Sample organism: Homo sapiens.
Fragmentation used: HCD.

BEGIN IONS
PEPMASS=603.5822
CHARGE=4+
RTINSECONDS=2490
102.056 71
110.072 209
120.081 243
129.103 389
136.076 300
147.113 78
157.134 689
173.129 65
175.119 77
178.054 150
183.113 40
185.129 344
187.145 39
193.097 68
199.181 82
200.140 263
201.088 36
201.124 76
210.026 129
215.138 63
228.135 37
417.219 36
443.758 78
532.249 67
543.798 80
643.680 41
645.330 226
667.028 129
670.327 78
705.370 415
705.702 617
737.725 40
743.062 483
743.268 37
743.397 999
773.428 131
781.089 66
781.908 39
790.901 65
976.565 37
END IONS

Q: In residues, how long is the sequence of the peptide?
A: 21 amino acid residues.

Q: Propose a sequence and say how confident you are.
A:
  ALIDALRDNETLAELKIDNQR, very high

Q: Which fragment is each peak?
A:
  102.06 imm(E)
  157.13 a2
  175.12 y1
  185.13 b2
  417.22 y3
  443.76 y7(2+)
  532.25 y4
  543.80 y9(2+)
  645.33 y5
  667.03 y17(3+)
  705.37 y18(3+)
  705.70 y18(3+) isotope
  743.06 y19(3+)
  743.40 y19(3+) isotope
  773.43 y6